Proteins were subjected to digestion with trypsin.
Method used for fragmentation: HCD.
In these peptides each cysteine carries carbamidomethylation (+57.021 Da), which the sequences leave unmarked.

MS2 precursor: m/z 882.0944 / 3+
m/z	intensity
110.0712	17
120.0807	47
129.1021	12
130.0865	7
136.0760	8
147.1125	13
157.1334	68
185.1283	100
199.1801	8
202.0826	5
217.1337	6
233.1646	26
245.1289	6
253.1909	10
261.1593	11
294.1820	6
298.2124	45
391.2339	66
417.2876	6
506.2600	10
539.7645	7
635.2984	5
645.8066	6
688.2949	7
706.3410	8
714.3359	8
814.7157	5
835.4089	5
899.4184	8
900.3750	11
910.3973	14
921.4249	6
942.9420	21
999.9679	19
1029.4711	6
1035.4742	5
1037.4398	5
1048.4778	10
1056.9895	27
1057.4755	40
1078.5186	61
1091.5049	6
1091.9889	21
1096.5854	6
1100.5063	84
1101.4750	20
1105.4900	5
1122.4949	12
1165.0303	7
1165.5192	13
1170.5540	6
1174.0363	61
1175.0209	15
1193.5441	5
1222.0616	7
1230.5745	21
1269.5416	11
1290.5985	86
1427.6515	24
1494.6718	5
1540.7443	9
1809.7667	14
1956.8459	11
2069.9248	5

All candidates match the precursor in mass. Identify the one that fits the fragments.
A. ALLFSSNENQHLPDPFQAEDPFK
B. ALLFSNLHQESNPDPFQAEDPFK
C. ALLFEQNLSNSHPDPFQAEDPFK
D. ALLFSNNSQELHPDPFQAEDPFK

D - ALLFSNNSQELHPDPFQAEDPFK. Number of matched b and y ions: 18 for A, 18 for B, 18 for C and 23 for D.

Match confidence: firm, 99%
Fragment annotation: imm. H at 110.0712; imm. F at 120.0807; y1-H2O at 129.1021; y1-NH3 at 130.0865; y1 at 147.1125; a2 at 157.1334; b2 at 185.1283; internal-SN at 202.0826; internal-PF-CO at 217.1337; internal-LF-CO at 233.1646; internal-PF at 245.1289; internal-LF at 261.1593; y2 at 294.1820; b3 at 298.2124; y3 at 391.2339; y4 at 506.2600; y9++ at 539.7645; y5 at 635.2984; y11++ at 645.8066; internal-PFQAED at 688.2949; y6 at 706.3410; y12++ at 714.3359; y15++ at 899.4184; y16++ at 942.9420; y17++ at 999.9679; y18-NH3++ at 1048.4778; y18++ at 1056.9895; y9 at 1078.5186; y19-H2O++ at 1091.5049; y19-NH3++ at 1091.9889; y19++ at 1100.5063; y20-H2O++ at 1165.0303; y20-NH3++ at 1165.5192; y20++ at 1174.0363; y10 at 1193.5441; y21-NH3++ at 1222.0616; y21++ at 1230.5745; y11 at 1290.5985; y12 at 1427.6515; y13 at 1540.7443